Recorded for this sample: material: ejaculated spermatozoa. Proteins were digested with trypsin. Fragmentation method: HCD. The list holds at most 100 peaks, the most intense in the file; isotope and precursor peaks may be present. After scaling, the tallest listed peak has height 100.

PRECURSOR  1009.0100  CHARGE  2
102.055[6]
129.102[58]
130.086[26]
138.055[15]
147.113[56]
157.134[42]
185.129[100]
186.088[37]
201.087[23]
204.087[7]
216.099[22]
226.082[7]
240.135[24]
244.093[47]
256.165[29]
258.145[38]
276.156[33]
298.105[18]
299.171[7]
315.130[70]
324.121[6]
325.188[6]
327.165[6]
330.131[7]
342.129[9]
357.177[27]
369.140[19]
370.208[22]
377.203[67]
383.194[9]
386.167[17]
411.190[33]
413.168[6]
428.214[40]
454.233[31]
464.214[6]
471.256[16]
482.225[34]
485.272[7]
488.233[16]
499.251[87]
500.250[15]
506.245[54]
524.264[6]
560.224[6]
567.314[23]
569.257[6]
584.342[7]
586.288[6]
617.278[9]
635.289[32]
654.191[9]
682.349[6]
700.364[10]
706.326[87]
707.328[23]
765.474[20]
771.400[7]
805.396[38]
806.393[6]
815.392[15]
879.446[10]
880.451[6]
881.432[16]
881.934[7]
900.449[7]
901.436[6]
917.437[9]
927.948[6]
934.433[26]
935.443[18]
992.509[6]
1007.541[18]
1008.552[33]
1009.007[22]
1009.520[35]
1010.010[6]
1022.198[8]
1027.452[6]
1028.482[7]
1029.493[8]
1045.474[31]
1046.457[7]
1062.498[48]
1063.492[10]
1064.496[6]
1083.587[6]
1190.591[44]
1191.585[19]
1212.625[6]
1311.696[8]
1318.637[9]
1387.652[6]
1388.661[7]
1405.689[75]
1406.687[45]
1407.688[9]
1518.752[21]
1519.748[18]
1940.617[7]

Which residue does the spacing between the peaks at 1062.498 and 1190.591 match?
The gap equals 128.093 and corresponds to lysine (K), which has a residue mass of 128.095.

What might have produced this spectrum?
ALANEISQKQEVAEETEK, 99%

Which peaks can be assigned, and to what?
147.11 -> y1, 276.16 -> y2, 377.20 -> y3, 506.25 -> y4, 635.29 -> y5, 706.33 -> y6, 805.40 -> y7, 934.43 -> y8, 1062.50 -> y9, 1190.59 -> y10, 1318.64 -> y11, 1405.69 -> y12, 1518.75 -> y13, 881.43 -> y15^2, 185.13 -> b2, 256.17 -> b3, 370.21 -> b4, 499.25 -> b5, 1083.59 -> b10, 1212.63 -> b11, 1311.70 -> b12, 129.10 -> y1-18, 130.09 -> y1-17, 258.15 -> y2-18, 488.23 -> y4-18, 617.28 -> y5-18, 1045.47 -> y9-17, 1387.65 -> y12-18, 1388.66 -> y12-17, 815.39 -> y14-18^2, 482.23 -> b5-17, 682.35 -> b7-17, 157.13 -> a2, 471.26 -> a5, 1009.01 -> parent^2, 186.09 -> int. AN, 201.09 -> int. AE, 216.10 -> int. SQ, 226.08 -> int. NE-18, 244.09 -> int. NE, 299.17 -> int. LAN, 315.13 -> int. ANE, 330.13 -> int. AEE, 357.18 -> int. NEI, 428.21 -> int. LANE, 485.27 -> int. KQEV, 102.06 -> imm. E, 500.25 -> b5+i, 707.33 -> y6+i, 806.39 -> y7+i, 881.93 -> y15^2+i, 935.44 -> y8+i, 1191.59 -> y10+i, 1406.69 -> y12+i, 1407.69 -> y12+2i, 1519.75 -> y13+i

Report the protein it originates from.
Dynein axonemal heavy chain 7 (DNAH7, Q8WXX0), residues 3177 to 3194.

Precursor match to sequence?
theoretical_mz=1009.0078; error=+2.1 ppm.